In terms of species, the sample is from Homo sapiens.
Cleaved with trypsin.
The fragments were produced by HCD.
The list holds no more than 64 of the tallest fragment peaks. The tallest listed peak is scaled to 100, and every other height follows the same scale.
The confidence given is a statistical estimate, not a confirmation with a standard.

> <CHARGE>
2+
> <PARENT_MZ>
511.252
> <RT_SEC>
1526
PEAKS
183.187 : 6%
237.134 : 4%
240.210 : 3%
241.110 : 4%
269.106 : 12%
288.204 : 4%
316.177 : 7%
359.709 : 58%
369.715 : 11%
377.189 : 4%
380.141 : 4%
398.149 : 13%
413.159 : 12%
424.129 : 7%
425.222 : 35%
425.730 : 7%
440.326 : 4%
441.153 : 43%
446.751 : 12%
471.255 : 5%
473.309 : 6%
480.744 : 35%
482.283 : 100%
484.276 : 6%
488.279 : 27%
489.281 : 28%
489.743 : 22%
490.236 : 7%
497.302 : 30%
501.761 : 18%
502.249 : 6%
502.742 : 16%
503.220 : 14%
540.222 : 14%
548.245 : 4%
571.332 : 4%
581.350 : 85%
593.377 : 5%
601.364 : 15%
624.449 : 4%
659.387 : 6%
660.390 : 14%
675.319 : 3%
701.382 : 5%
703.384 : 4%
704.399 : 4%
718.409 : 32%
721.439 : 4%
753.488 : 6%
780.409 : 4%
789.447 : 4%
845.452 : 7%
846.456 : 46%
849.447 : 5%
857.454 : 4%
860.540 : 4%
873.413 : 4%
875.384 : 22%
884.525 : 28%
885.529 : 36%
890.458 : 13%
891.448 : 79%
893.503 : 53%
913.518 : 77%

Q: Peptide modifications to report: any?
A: Yes, the peptide carries carbamylation on the N-terminus.

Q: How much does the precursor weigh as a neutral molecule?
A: First m/z − 1.00728, then × 2: 1020.489 Da.

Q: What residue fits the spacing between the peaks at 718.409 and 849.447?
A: A residue mass of 131.040, that of methionine (M), matches the observed gap of 131.038.

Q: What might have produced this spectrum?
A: [Carbamyl]-EMHVGHLR
Match confidence: 0.98

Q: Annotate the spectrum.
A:
mz,ion
288.20,y2
359.71,y6++
413.16,a3
441.15,b3
482.28,y4
502.25,p-H2O++
502.74,p-NH3++
540.22,b4
581.35,y5
701.38,y6-NH3
718.41,y6
849.45,y7

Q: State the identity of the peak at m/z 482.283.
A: That peak, m/z 482.283, is y4: the last 4 residues (GHLR), charge 1+.